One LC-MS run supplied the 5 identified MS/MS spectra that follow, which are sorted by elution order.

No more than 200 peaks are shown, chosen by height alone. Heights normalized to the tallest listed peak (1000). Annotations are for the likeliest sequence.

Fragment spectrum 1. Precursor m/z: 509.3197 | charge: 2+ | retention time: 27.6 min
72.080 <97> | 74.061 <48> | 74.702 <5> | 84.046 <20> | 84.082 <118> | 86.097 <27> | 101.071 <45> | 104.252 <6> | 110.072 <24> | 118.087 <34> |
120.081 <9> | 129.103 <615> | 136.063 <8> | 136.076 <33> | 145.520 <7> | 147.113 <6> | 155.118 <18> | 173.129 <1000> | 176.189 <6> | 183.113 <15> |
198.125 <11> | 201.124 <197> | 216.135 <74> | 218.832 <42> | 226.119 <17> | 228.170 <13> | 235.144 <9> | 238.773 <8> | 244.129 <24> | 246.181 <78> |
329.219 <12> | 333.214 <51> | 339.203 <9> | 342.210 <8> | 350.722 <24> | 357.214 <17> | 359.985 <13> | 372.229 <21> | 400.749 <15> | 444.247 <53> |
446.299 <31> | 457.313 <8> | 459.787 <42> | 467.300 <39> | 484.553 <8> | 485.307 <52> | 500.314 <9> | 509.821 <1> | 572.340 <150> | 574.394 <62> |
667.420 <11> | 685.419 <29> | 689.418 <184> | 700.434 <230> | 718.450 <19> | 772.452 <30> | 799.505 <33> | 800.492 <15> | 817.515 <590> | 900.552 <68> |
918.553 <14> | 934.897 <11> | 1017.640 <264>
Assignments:
ion	m/z
y1	118.087
y2	246.181
y3	333.214
y4	446.299
y5	574.394
y6	689.418
y7	817.515
b2	201.124
b3	329.219
b4	444.247
b5	572.340
b6	685.419
b7	772.452
b8	900.552
y2-H2O	228.170
y7-H2O	799.505
y7-NH3	800.492
y7-NH3^2	400.749
b2-H2O	183.113
b6-H2O	667.420
a1	74.061
a2	173.129
p-H2O^2	500.314
SK-H2O internal	198.125
SK internal	216.135
KD internal	244.129
DKL internal	357.214
KLSK internal	457.313
KDKL internal	485.307
immonium V	72.080
immonium K-NH3	84.082
immonium L/I	86.097
Assignment: TVKDKLSKV, probability 0.99
Protein: Early endosome antigen 1 (EEA1, Q15075)

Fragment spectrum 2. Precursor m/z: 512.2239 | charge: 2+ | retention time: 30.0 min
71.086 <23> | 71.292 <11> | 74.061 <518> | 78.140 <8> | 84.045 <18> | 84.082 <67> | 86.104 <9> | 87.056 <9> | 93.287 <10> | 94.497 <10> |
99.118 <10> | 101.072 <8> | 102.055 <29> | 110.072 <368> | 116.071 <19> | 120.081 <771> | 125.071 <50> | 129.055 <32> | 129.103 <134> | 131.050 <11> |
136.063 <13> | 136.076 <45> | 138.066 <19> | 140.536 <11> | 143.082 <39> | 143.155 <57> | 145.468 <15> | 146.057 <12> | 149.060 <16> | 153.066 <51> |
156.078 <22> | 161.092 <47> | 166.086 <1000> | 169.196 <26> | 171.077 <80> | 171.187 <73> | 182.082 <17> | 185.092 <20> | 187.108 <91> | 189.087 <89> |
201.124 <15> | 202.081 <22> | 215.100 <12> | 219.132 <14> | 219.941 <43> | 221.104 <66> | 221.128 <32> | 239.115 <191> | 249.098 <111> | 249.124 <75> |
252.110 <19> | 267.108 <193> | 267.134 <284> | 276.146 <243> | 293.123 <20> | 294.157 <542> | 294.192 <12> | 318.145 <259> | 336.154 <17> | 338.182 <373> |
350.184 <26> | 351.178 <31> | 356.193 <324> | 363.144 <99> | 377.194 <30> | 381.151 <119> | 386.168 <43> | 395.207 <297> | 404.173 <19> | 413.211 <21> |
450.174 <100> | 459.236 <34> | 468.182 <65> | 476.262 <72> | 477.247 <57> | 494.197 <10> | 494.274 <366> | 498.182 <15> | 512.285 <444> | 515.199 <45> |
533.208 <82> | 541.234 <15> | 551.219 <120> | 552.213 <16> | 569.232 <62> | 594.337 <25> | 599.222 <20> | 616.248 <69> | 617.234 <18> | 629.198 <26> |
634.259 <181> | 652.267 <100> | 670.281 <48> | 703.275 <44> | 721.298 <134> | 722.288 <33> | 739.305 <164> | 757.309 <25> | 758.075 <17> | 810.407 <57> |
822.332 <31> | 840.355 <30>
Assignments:
ion	m/z
y1	166.086
y2	267.134
b2	267.108
b3	381.151
b4	468.182
b5	569.232
b6	670.281
b7	757.309
y2-H2O	249.124
y3-H2O	336.154
b2-H2O	249.098
b3-H2O	363.144
b4-H2O	450.174
b5-H2O	551.219
b5-NH3	552.213
b6-H2O	652.267
b7-H2O	739.305
b8-H2O	840.355
a1	102.055
a2	239.115
a5	541.234
ST-CO internal	161.092
ST-H2O internal	171.077
ST internal	189.087
NS internal	202.081
HN internal	252.110
immonium T	74.061
immonium E-H2O	84.045
immonium N	87.056
immonium H	110.072
immonium F	120.081
Assignment: EHNSTTSTF, probability 0.99
Protein: Serine/threonine-protein kinase Sgk1 (SGK1, O00141)

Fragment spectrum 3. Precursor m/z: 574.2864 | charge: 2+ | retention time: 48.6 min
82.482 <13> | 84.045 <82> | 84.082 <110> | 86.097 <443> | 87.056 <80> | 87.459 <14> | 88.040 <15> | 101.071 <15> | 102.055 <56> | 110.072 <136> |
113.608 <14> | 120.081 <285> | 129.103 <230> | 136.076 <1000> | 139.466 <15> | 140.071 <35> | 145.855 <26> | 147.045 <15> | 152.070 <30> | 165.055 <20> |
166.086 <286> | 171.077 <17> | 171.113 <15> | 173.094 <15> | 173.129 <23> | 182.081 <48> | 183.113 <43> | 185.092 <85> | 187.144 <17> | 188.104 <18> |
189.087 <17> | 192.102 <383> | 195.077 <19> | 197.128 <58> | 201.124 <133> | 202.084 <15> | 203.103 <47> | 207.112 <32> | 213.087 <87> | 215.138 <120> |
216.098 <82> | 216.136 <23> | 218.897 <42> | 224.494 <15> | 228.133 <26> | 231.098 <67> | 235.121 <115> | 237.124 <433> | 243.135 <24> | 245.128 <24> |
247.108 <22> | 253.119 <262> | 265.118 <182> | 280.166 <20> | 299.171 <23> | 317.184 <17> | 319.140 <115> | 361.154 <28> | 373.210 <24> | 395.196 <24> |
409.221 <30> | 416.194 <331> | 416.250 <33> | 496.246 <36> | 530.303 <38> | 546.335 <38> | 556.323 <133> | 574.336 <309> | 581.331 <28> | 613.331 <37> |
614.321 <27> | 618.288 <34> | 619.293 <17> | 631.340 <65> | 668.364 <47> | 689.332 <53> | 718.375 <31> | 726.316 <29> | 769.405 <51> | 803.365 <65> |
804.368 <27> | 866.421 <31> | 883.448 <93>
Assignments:
ion	m/z
y1	166.086
y2	253.119
y5	581.331
y6	668.364
y7	769.405
y8	883.448
b2	265.118
y8-NH3	866.421
b2-H2O	247.108
b3-H2O	361.154
a2	237.124
TSK-H2O internal	299.171
TSK internal	317.184
SKTV internal	416.250
immonium K-NH3	84.082
immonium N	87.056
immonium F	120.081
immonium Y	136.076
Assignment: YTNTSKTVSF, probability 0.99
Protein: Serine/threonine-protein phosphatase 6 regulatory ankyrin repeat subunit A (ANKRD28, O15084)

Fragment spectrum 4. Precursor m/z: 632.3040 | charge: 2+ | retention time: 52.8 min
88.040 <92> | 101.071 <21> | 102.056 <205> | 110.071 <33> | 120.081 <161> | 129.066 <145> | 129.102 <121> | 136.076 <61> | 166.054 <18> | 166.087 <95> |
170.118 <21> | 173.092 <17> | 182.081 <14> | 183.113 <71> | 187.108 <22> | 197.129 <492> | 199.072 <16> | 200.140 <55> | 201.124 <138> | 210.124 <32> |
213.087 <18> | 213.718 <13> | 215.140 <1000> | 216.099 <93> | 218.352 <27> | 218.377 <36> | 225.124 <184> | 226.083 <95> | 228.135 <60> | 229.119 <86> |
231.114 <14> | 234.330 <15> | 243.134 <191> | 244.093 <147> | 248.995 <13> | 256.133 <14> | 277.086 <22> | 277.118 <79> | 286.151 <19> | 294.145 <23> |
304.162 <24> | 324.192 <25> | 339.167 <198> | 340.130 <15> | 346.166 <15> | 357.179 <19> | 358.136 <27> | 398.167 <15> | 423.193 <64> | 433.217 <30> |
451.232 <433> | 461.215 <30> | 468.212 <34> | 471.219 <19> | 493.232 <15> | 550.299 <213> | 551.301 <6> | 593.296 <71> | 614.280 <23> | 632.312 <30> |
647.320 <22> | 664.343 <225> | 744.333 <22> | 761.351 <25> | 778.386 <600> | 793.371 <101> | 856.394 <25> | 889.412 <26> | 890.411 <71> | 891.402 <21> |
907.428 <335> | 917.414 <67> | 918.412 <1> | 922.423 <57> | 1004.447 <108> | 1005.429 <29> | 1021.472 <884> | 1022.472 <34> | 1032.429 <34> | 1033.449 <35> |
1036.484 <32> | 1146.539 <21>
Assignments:
ion	m/z
y1	166.087
y3	451.232
y4	550.299
y5	664.343
y6	778.386
y7	907.428
y8	1021.472
b2	243.134
b3	357.179
y2-H2O	277.118
y3-H2O	433.217
y5-NH3	647.320
y7-H2O	889.412
y8-NH3	1004.447
b2-H2O	225.124
b3-H2O	339.167
b4-H2O	468.212
a1	102.056
a2	215.140
IN-CO internal	200.140
NE-CO internal	216.099
NE-H2O internal	226.083
IN internal	228.135
NE internal	244.093
RE internal	286.151
NEN internal	358.136
INEN internal	471.219
immonium F	120.081
y4 isotope	551.301
y8 isotope	1022.472
Assignment: EINENNVREF, probability 0.99
Protein: MAP3K12-binding inhibitory protein 1 (MBIP, Q9NS73)

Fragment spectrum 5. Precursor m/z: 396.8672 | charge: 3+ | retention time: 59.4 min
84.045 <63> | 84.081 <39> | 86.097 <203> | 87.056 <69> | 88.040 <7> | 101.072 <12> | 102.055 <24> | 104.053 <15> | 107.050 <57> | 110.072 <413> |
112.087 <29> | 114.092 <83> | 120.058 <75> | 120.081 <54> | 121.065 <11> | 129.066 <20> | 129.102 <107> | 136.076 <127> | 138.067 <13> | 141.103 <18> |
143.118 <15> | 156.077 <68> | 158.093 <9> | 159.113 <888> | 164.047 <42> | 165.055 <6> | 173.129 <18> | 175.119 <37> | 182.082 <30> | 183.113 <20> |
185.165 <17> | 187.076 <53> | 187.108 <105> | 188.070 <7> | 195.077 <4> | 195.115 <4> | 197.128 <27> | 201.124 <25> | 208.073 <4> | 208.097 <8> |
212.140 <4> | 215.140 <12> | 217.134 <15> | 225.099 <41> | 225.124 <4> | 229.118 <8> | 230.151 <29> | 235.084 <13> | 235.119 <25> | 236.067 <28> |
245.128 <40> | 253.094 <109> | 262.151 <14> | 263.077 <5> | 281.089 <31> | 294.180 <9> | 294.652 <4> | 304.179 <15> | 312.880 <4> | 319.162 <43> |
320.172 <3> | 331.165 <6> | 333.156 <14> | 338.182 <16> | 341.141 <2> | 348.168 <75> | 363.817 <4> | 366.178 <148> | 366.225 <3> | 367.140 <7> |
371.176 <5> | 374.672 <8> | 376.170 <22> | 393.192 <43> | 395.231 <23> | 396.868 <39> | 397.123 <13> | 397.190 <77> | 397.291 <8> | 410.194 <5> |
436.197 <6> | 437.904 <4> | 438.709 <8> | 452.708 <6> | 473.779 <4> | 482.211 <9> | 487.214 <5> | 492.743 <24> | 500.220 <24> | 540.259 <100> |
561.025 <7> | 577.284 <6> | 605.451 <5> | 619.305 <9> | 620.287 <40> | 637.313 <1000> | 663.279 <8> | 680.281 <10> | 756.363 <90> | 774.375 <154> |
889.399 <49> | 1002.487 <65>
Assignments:
ion	m/z
y1	175.119
y2	262.151
y3	393.192
y4	540.259
y5	637.313
y5^2	319.162
y6	774.375
y7	889.399
y8	1002.487
b2	187.108
y1-NH3	158.093
y2-NH3	245.128
y3-NH3	376.170
y5-H2O	619.305
y5-NH3	620.287
y6-H2O	756.363
y7-H2O^2	436.197
y8-H2O^2	492.743
a2	159.113
p^3	396.868
LD-CO internal	201.124
DH-CO internal	225.099
LD internal	229.118
HP internal	235.119
DH internal	253.094
LDH internal	366.178
immonium L/I	86.097
immonium D	88.040
immonium M	104.053
immonium H	110.072
immonium R-NH3	112.087
immonium F	120.081
Assignment: SVLDHPFMSR, probability 0.99
Protein: Serine/threonine-protein kinase PLK4 (PLK4, O00444)

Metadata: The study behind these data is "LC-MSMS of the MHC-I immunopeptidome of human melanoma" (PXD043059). Source organism: Homo sapiens. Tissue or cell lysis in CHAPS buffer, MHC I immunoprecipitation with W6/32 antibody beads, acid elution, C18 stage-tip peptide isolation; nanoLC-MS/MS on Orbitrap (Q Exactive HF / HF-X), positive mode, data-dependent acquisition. Sample details: extract: MHC class I immunoprecipitated peptides. A protease was not used on the sample before the peptides were measured.